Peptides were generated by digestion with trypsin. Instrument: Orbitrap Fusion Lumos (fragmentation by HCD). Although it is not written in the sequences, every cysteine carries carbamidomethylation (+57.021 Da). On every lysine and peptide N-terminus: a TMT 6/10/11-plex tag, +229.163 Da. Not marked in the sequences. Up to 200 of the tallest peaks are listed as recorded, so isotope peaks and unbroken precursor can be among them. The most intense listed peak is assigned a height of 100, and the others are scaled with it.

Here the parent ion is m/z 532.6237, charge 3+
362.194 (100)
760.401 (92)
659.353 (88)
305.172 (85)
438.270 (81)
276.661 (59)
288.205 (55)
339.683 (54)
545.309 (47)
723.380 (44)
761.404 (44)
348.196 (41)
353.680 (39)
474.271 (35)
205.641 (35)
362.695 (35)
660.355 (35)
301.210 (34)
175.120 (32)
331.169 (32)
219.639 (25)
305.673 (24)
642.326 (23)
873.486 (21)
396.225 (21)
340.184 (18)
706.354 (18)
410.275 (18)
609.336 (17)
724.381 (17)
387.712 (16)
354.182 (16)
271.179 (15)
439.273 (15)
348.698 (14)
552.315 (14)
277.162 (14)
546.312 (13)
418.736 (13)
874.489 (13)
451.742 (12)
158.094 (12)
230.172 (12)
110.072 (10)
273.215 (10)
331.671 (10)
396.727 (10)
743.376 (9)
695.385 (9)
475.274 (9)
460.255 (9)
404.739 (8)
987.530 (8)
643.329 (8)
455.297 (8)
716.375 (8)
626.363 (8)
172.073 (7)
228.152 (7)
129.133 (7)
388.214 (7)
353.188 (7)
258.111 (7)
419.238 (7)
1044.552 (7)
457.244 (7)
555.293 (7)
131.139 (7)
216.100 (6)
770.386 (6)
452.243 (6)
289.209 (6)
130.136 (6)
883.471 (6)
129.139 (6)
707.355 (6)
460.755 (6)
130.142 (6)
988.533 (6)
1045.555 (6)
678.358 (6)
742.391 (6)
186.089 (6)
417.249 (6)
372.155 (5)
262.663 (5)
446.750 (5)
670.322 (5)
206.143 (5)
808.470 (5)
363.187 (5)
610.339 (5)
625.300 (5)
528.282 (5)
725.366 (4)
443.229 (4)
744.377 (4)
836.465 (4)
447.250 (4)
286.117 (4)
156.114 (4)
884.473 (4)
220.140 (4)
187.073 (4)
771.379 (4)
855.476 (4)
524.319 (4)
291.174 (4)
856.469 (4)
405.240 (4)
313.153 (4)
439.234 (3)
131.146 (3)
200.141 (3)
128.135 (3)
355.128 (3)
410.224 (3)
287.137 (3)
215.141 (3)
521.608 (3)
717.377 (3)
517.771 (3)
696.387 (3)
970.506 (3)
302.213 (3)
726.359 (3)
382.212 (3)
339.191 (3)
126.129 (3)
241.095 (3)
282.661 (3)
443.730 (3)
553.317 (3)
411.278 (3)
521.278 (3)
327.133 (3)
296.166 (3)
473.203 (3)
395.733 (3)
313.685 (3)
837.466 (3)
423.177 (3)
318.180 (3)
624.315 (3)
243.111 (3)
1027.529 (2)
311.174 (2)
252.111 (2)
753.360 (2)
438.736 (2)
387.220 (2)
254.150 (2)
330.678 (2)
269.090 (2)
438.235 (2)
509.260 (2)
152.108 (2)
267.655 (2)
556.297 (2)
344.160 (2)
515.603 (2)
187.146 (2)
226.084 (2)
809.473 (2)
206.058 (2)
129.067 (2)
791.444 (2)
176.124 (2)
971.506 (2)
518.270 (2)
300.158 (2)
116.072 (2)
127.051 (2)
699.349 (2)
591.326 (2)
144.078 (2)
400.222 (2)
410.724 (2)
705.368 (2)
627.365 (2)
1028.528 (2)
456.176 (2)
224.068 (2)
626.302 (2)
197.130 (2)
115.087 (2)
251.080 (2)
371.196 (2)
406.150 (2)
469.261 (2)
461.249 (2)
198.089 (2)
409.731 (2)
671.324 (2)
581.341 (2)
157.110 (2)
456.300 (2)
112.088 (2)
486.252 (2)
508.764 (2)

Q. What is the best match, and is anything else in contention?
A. AHNGNLTNAGELR
Match confidence: 0.99

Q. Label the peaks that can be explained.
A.
b5++ 362.194
y7 760.401
y6 659.353
b4++ 305.172
b2 438.270
b3++ 276.661
y2 288.205
y5 545.309
b5 723.380
y7 M+1 761.404
b5-NH3++ 353.680
y4 474.271
b5++ M+1 362.695
y6 M+1 660.355
b1 301.210
y1 175.120
b2++ 219.639
b4++ M+1 305.673
y6-NH3 642.326
y8 873.486
b5-NH3 706.354
a2 410.275
b4 609.336
b5 M+1 724.381
b5-NH3++ M+1 354.182
y2-NH3 271.179
b2 M+1 439.273
b3 552.315
b3++ M+1 277.162
y5 M+1 546.312
b6++ 418.736
y8 M+1 874.489
y1-NH3 158.094
intact tag 230.172
Imm-H 110.072
a1 273.215
y7-NH3 743.376
a5 695.385
y4 M+1 475.274
b7-H2O++ 460.255
y9 987.530
y6-NH3 M+1 643.329
int NG 172.073
reporter 129.133
b5-H2O++ 353.188
int AGE 258.111
b6++ M+1 419.238
y10 1044.552
y4-NH3 457.244
reporter 131.139
int TN 216.100
y2 M+1 289.209
reporter 130.136
reporter 129.139
b5-NH3 M+1 707.355
b7-H2O++ M+1 460.755
reporter 130.142
y9 M+1 988.533
y10 M+1 1045.555
y7-H2O 742.391
int NA 186.089
y3 417.249
int NAGE 372.155
a6 808.470
b4 M+1 610.339
y5-NH3 528.282
int NLTN 443.229
y7-NH3 M+1 744.377
b6 836.465
int NGN 286.117
b2++ M+1 220.140
int GE 187.073
y8-H2O 855.476
a3 524.319
reporter 131.146
reporter 128.135
b6-NH3++ 410.224
int TNA 287.137
int LT 215.141
b8-NH3++ 517.771
a5 M+1 696.387
y9-NH3 970.506
b1 M+1 302.213
reporter 126.129
b3 M+1 553.317
a2 M+1 411.278
b4-H2O++ 296.166
b6 M+1 837.466
int HNGN 423.177
int NAG 243.111
y10-NH3 1027.529
int HN 252.111
b3-H2O++ 267.655
int TNAG 344.160
int LT-CO 187.146
a6 M+1 809.473
int AG 129.067
y1 M+1 176.124
y9-NH3 M+1 971.506
b8-NH3++ M+1 518.270
int GEL 300.158
b4-H2O 591.326
int NG-CO 144.078
y3-NH3 400.222
b6-NH3++ M+1 410.724
b5-H2O 705.368
y10-NH3 M+1 1028.528
int LT-H2O 197.130
int AGEL 371.196
b7++ 469.261
int TN-H2O 198.089
b6-H2O++ 409.731
a4 581.341
y1-H2O 157.110
Imm-R-NH3 112.088

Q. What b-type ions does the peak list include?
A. b1, b2, b3, b4, b5, b6 and b7.

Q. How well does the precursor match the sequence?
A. The error is +7.1 ppm relative to the theoretical m/z of 532.6199.

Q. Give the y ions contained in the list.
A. y1, y2, y3, y4, y5, y6, y7, y8, y9 and y10.